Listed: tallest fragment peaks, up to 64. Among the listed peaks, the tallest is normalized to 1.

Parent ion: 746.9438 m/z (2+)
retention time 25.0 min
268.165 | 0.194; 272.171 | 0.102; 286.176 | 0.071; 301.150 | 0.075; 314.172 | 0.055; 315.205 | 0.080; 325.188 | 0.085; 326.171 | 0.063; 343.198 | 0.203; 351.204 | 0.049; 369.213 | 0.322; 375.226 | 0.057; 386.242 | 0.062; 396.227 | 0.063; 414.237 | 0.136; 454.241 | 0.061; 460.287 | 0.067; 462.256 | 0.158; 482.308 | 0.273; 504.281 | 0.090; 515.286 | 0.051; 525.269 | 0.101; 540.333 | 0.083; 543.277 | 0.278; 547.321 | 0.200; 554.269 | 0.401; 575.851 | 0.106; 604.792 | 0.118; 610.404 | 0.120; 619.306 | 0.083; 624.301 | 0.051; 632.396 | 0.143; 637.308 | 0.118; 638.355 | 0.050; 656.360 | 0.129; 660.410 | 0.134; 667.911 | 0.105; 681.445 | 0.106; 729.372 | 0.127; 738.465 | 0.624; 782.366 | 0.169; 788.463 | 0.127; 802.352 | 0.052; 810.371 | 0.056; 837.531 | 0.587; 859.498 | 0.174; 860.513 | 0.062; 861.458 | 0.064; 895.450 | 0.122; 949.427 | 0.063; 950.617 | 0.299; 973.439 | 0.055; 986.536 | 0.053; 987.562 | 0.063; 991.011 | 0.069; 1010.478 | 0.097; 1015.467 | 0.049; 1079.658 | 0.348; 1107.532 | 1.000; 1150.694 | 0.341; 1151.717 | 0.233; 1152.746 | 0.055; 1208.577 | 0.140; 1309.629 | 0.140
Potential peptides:
- SAALAEIVGAKPLPR, probability 99%
Mods: none
Formula: C67H117N19O19
Mass error: -2.9 ppm
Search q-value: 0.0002
Protein: DNA topoisomerase domain protein (MXAN_1532, Q1DC39)
Residues: 36-50
Precursor neutral mass: 1491.873 Da
Termini: one end was not made by the enzyme
Residues the ladder does not order: S1-A2, P12-L13, P14-R15
Identified fragments:
268.165 | 0.194 <n/a>; 272.171 | 0.102 <y2>; 286.176 | 0.071 <n/a>; 301.150 | 0.075 <n/a>; 314.172 | 0.055 <LAE internal>; 315.205 | 0.080 <a4>; 325.188 | 0.085 <b4-H2O>; 326.171 | 0.063 <n/a>; 343.198 | 0.203 <b4>; 351.204 | 0.049 <n/a>; 369.213 | 0.322 <n/a>; 375.226 | 0.057 <n/a>; 386.242 | 0.062 <a5>; 396.227 | 0.063 <b5-H2O>; 414.237 | 0.136 <b5>; 454.241 | 0.061 <n/a>; 460.287 | 0.067 <n/a>; 462.256 | 0.158 <n/a>; 482.308 | 0.273 <y4>; 504.281 | 0.090 <n/a>; 515.286 | 0.051 <a6>; 525.269 | 0.101 <b6-H2O>; 540.333 | 0.083 <y10(2+)>; 543.277 | 0.278 <b6>; 547.321 | 0.200 <n/a>; 554.269 | 0.401 <n/a>; 575.851 | 0.106 <y11(2+)>; 604.792 | 0.118 <n/a>; 610.404 | 0.120 <y5>; 619.306 | 0.083 <n/a>; 624.301 | 0.051 <n/a>; 632.396 | 0.143 <y12(2+)>; 637.308 | 0.118 <n/a>; 638.355 | 0.050 <b7-H2O>; 656.360 | 0.129 <b7>; 660.410 | 0.134 <n/a>; 667.911 | 0.105 <y13(2+)>; 681.445 | 0.106 <y6>; 729.372 | 0.127 <n/a>; 738.465 | 0.624 <y7>; 782.366 | 0.169 <n/a>; 788.463 | 0.127 <n/a>; 802.352 | 0.052 <n/a>; 810.371 | 0.056 <n/a>; 837.531 | 0.587 <y8>; 859.498 | 0.174 <n/a>; 860.513 | 0.062 <n/a>; 861.458 | 0.064 <n/a>; 895.450 | 0.122 <n/a>; 949.427 | 0.063 <n/a>; 950.617 | 0.299 <y9>; 973.439 | 0.055 <n/a>; 986.536 | 0.053 <n/a>; 987.562 | 0.063 <n/a>; 991.011 | 0.069 <n/a>; 1010.478 | 0.097 <n/a>; 1015.467 | 0.049 <n/a>; 1079.658 | 0.348 <y10>; 1107.532 | 1.000 <n/a>; 1150.694 | 0.341 <y11>; 1151.717 | 0.233 <n/a>; 1152.746 | 0.055 <n/a>; 1208.577 | 0.140 <n/a>; 1309.629 | 0.140 <n/a>

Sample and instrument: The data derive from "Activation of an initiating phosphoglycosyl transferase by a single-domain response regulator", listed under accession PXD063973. Species: Myxococcus xanthus DK 1622. Recorded for this sample: strain: DK1622 background; material: cells. Proteolysis was carried out with trypsin. Run on Orbitrap Exploris 480, fragmented with HCD.